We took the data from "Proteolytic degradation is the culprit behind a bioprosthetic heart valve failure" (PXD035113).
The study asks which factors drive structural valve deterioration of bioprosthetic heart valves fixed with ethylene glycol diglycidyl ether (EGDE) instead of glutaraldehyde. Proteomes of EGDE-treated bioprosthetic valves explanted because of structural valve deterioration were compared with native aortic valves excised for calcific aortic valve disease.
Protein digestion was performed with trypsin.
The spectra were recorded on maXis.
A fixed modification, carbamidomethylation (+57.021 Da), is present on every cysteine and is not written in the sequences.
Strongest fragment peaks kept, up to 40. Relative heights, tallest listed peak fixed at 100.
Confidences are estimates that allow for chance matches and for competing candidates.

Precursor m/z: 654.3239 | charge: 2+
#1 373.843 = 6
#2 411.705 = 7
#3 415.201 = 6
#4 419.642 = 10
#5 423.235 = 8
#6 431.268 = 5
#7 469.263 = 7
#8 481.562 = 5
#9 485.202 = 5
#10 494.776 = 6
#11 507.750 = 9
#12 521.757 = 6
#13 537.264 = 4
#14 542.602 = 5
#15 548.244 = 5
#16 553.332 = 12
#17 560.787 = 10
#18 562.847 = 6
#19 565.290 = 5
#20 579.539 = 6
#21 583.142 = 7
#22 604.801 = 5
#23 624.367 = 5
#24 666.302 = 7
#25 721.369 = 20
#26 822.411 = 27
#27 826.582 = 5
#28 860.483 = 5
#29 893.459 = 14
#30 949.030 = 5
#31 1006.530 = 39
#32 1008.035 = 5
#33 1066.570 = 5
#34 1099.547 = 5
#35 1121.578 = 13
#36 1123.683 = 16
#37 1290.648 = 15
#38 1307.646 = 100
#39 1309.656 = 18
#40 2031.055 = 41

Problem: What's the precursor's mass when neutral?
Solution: It is 1306.633 Da, since (m/z − 1.00728) × 2 gives that value.

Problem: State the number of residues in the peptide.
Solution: 11 residues long.

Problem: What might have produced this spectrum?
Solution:
  WDLATGTMKER (99%)

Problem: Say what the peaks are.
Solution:
411.705  y7^2+
415.201  b3
721.369  y6
822.411  y7
893.459  y8
1006.530  y9
1121.578  y10
1307.646  p

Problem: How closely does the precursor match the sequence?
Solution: Compared with the calculated m/z (654.3243), the error amounts to -0.6 ppm.